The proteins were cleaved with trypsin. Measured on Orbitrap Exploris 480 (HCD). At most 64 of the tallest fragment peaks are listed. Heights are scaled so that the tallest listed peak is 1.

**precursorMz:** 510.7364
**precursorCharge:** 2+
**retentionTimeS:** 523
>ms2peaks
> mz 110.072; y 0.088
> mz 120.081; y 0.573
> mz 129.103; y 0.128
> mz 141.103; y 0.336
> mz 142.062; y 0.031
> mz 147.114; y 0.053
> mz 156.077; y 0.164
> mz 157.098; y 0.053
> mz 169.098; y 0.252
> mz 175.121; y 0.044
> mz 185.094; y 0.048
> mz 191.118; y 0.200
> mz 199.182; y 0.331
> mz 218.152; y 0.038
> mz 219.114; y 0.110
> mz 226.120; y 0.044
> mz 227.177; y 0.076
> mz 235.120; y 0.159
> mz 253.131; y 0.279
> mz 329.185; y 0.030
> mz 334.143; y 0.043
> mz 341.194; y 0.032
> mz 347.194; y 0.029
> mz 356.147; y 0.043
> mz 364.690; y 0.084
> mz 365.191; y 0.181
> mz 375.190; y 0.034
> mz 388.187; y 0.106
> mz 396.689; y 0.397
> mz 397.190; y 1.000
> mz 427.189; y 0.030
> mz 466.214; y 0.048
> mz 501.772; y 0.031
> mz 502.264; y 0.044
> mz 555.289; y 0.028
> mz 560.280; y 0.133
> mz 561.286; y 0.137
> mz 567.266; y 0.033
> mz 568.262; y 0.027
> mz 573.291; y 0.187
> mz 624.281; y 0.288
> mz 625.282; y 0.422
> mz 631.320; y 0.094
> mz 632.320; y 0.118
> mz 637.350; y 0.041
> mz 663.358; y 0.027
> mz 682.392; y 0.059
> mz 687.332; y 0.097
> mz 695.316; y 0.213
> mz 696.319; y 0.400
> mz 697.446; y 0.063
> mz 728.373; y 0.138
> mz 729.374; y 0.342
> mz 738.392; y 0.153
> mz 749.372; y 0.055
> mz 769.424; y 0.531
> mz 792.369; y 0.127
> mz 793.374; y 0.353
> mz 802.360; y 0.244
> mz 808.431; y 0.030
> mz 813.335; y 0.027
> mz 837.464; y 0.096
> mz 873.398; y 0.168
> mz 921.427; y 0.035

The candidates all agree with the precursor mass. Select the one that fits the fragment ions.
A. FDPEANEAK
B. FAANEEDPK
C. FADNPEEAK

It's C: FADNPEEAK.

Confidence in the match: 99%
Fragment matches: 120.081 is F immonium | 129.103 is y1-18 | 147.114 is y1 | 191.118 is a2 | 218.152 is y2 | 219.114 is b2 | 329.185 is y3-18 | 334.143 is b3 | 347.194 is y3 | 573.291 is y5 | 687.332 is y6 | 802.360 is y7 | 873.398 is y8